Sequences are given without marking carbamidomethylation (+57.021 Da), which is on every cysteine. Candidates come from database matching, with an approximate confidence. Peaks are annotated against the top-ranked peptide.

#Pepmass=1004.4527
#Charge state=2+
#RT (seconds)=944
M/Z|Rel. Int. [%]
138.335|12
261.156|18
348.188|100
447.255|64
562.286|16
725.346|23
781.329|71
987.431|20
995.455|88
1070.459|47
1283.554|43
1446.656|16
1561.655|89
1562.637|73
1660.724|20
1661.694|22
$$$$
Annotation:
m/z 261.156: y2 +NK
m/z 348.188: y3 +S
m/z 447.255: y4 +V
m/z 562.286: y5 +D
m/z 725.346: b7
m/z 1070.459: b10 +ESE
m/z 1283.554: b13 +GGV
m/z 1561.655: b15 +YD
m/z 781.329: b15^2
m/z 1660.724: b16 +V
m/z 995.455: p-18^2
ID: GTRGEHSESEGGVYDVSNK
Estimated probability: 0.90
Not ruled out: none found
Mods: none | Formula: C81H126N26O34 | Calculated monoisotopic mass: 2006.8930 Da | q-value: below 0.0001 | Measured neutral mass: 2006.891 Da | Residues whose order the peaks leave open: G1-S7, E8-E10, G11-V13, N18-K19

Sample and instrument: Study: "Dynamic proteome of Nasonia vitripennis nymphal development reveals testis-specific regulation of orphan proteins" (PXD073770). Organism: Nasonia vitripennis. Digestion: trypsin. Data were collected on Q Exactive HF.